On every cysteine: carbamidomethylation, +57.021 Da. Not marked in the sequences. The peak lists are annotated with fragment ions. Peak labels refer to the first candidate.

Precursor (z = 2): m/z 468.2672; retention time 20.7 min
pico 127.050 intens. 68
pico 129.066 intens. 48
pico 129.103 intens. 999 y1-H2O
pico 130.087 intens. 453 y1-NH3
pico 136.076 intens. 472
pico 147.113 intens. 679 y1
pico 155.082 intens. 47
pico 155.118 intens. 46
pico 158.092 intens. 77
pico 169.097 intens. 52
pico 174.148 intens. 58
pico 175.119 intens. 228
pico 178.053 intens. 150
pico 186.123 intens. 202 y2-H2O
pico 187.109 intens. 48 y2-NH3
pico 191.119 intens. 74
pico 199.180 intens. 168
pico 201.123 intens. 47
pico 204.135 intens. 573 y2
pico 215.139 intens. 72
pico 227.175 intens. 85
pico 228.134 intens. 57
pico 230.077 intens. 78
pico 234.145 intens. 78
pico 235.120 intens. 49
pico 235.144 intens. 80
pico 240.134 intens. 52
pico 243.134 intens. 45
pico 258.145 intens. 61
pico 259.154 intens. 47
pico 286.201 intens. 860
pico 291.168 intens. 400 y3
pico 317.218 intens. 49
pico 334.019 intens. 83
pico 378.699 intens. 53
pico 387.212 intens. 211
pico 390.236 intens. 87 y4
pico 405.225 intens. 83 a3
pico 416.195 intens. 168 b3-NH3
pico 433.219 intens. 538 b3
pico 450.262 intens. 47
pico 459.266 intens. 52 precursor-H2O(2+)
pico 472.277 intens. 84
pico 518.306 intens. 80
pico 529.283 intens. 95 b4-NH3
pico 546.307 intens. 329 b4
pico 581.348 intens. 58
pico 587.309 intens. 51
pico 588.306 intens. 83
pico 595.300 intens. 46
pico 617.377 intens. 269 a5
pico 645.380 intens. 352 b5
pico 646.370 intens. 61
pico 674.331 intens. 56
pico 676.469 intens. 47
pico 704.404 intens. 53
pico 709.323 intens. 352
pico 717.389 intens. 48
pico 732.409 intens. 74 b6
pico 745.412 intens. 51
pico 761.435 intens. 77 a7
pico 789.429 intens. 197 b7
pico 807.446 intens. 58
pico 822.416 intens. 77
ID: RFEIVSGK
How sure: 0.95
Runners-up: n/a
Calculated monoisotopic mass: 934.5236 Da
Precursor mass error: -4.0 ppm
Share of listed intensity explained: 54%
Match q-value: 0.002
Protein: Probable nucleosome assembly protein (nap1, Q55ED1)
Taxon: Dictyostelium discoideum
Observed mass: 934.520 Da
Order taken from the database: R1-E3

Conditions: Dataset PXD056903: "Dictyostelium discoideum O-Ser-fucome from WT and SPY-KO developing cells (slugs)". Taxonomy: Dictyostelium discoideum. Sample conditions: strain: AX3; genotype: wild type; treatment: immunoprecipitation with anti-O-Ser-fucose antibody; extract: anti-FOS immunoprecipitate. Protease for the digest: trypsin. For these measurements the instrument was Q Exactive Plus and fragmentation was done by HCD.